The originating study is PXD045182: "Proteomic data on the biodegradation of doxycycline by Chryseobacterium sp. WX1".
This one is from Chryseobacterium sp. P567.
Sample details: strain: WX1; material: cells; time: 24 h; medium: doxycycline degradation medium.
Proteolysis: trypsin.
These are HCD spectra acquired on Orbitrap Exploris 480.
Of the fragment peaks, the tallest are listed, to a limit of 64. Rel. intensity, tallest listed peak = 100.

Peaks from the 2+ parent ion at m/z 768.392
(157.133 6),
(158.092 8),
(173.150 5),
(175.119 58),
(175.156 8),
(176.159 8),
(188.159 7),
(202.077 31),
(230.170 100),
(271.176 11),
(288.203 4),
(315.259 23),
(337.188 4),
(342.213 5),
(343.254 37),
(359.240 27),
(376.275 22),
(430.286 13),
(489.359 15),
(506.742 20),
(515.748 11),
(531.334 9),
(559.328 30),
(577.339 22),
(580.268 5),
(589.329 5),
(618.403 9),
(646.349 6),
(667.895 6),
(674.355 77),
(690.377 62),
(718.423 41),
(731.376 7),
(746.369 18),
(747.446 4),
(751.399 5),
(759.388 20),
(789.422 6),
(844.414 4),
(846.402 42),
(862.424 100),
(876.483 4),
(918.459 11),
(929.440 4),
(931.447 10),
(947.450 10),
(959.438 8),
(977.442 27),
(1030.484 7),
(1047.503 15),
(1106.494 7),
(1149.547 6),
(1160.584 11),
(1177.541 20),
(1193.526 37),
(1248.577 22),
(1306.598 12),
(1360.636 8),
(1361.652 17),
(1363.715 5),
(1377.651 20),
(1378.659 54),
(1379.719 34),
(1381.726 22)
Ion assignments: [(175.119, "y(1)"), (288.203, "y(2)"), (359.240, "y(3)"), (589.329, "y(5)"), (690.377, "y(6)"), (862.424, "y(8)"), (1106.494, "y(10)"), (1193.526, "y(11)"), (343.254, "b(1)"), (430.286, "b(2)"), (559.328, "b(3)"), (674.355, "b(4)"), (731.376, "b(5)"), (846.402, "b(6)"), (947.450, "b(7)"), (1177.541, "b(9)"), (1248.577, "b(10)"), (1361.652, "b(11)"), (158.092, "y(1)-NH3"), (271.176, "y(2)-NH3"), (342.213, "y(3)-NH3"), (844.414, "y(8)-H2O"), (959.438, "y(9)-H2O"), (929.440, "b(7)-H2O"), (1030.484, "b(8)-H2O"), (315.259, "a(1)"), (531.334, "a(3)"), (1149.547, "a(9)"), (759.388, "precursor-H2O++"), (230.170, "tag ion")]
Putative peptide: [TMT6plex]-LSEN[Deamidated]GDTTEALR
Match confidence: almost certain
Monoisotopic mass: 1534.7678 Da
Bonds covered: 10 of 11
Observed mass: 1534.769 Da
Order taken from the database: T8-E9